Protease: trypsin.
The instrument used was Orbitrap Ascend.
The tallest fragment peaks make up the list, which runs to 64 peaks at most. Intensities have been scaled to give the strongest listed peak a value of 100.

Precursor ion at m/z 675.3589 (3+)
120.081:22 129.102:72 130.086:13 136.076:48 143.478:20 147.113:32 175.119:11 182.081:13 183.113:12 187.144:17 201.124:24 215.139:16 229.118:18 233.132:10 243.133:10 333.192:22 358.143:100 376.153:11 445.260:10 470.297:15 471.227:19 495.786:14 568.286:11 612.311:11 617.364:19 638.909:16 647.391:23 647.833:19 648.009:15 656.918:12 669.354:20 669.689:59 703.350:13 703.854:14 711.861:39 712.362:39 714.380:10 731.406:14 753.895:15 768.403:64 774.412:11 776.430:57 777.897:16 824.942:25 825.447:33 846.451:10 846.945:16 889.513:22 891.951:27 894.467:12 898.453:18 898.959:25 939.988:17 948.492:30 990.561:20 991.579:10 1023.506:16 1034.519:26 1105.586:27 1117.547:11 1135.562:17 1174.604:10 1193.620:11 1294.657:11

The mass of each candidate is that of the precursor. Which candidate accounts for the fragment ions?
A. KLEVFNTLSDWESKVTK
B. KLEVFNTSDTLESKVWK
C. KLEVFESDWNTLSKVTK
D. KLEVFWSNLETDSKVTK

B, sequence KLEVFNTSDTLESKVWK. Count of matched b and y ions: 7 for A, 19 for B, 6 for C and 6 for D.

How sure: 0.99
Interpreted peaks:
y1	147.113
y2	333.192
y5	647.391
y6	776.430
y7	889.513
y7++	445.260
y8	990.561
y8++	495.786
y9	1105.586
y13++	777.897
y15++	891.951
y16++	948.492
b4	470.297
b5	617.364
b6	731.406
b9	1034.519
b10	1135.562
b10++	568.286
b15++	846.451
y1-H2O	129.102
y1-NH3	130.086
y10-H2O	1174.604
y16-NH3++	939.988
b6-NH3	714.380
b10-H2O	1117.547
p-H2O+++	669.354
p-NH3+++	669.689
internal TL-CO	187.144
internal EV-CO	201.124
internal TL	215.139
internal EV	229.118
internal LE	243.133
immonium F	120.081
b15++ M+1	846.945